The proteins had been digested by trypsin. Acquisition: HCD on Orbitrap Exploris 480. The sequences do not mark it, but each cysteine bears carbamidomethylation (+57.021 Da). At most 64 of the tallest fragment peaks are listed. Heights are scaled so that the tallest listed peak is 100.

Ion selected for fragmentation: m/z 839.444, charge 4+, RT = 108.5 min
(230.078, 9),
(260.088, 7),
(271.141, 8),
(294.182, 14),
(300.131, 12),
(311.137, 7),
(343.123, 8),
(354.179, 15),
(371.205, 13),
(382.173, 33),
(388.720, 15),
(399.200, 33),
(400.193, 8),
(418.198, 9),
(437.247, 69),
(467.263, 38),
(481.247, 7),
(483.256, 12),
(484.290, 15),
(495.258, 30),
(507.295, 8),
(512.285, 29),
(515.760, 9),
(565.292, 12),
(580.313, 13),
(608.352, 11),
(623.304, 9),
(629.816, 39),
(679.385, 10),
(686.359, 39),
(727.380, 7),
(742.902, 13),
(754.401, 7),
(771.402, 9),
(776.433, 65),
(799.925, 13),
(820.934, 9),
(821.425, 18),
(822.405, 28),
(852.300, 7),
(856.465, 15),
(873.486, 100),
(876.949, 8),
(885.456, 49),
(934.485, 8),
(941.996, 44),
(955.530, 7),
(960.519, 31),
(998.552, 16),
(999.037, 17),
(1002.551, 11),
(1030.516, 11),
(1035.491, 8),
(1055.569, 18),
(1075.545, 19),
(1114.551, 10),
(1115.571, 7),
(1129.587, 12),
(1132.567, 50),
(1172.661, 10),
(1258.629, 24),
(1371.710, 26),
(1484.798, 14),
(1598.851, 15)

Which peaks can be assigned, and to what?
260.088 int(GDS)
271.141 int(GNV)
294.182 y2
300.131 b4
371.205 a5
382.173 b5-NH3
388.720 y7^2
399.200 b5
437.247 y8^2
483.256 int(PATNV)
484.290 a6
495.258 b6-NH3
507.295 y4
512.285 b6
580.313 int(PPATNV)
679.385 y6
771.402 b15^2
776.433 y7
820.934 b16^2
856.465 y8-NH3
873.486 y8
876.949 b17-NH3^2
885.456 b17^2
941.996 b18^2
960.519 y9
1055.569 b20^2
1075.545 y10
1114.551 y11-H2O
1132.567 y11

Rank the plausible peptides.
GAGNVIPPHATLHFEVELINIGDSPPATNVFK [firm]

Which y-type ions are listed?
y2, y4, y6, y7, y8, y9, y10 and y11.

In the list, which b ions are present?
b4, b5, b6, b15, b16, b17, b18 and b20.

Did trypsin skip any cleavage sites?
None present.

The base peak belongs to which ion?
m/z 873.486: y8, the last 8 residues (PPATNVFK), charge 1+.